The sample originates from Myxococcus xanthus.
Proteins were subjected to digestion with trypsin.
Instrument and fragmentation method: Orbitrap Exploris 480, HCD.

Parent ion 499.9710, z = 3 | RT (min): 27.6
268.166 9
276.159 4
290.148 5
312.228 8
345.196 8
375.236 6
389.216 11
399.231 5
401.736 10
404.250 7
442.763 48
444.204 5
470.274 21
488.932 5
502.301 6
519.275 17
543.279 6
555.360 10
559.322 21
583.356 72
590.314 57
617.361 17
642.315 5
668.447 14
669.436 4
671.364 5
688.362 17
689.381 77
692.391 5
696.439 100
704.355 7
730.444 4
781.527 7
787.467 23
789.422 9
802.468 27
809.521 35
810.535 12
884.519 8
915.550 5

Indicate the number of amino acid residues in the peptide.
Residue count: 13.

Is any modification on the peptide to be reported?
No, none.

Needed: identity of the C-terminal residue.
It is lysine (K).

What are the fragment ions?
y2 +EK = 276.159, y3 +K = 404.250, y4 +D = 519.275, y5 +A = 590.314, y6 +V = 689.381, y6++ = 345.196, y7 +I = 802.468, y7++ = 401.736, y8 +L = 915.550, b3 +RLE = 399.231, b4 +A = 470.274, b5 +L = 583.356, b6 +L = 696.439, b7 +I = 809.521, y6-H2O = 671.364, a5 = 555.360, a6 = 668.447, a7 = 781.527

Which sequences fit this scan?
RLEALLIVADKEK
Reliability: secure, 99%